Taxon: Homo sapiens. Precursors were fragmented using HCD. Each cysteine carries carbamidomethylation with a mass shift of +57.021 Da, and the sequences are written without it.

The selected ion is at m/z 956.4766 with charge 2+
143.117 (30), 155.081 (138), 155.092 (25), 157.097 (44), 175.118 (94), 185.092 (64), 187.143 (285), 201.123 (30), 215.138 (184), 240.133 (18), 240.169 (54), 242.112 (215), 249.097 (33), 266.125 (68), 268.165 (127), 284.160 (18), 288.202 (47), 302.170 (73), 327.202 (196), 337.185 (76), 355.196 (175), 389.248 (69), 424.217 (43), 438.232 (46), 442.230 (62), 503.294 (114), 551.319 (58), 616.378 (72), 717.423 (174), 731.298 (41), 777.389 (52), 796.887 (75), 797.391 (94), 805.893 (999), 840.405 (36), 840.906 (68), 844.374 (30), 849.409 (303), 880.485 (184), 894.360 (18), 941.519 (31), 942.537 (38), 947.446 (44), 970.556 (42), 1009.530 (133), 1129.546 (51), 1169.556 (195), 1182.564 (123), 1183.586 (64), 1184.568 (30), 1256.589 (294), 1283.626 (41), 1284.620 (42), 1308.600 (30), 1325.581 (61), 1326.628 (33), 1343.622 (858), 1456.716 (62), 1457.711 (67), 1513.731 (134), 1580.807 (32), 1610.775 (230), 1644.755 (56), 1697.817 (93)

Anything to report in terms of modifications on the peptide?
No, none to report.

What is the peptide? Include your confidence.
TISPGISSCEYTLNTLR
Certainty: 0.99

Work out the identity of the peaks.
155.081 PG internal; 157.097 SP-CO internal; 175.118 y1; 185.092 SP internal; 187.143 a2; 201.123 IS internal; 215.138 b2; 242.112 SPG internal; 268.165 PGI internal; 284.160 b3-H2O; 288.202 y2; 302.170 b3; 355.196 ISPG internal; 389.248 y3; 438.232 b5-H2O; 442.230 PGISS internal; 503.294 y4; 551.319 b6-H2O; 616.378 y5; 717.423 y6; 796.887 y14-H2O++; 797.391 y14-H2O++ isotope; 805.893 y14++; 840.405 y15-H2O++; 840.906 y15-H2O++ isotope; 849.409 y15++; 880.485 y7; 1009.530 y8; 1169.556 y9; 1256.589 y10; 1343.622 y11; 1456.716 y12; 1457.711 y12 isotope; 1513.731 y13; 1610.775 y14; 1697.817 y15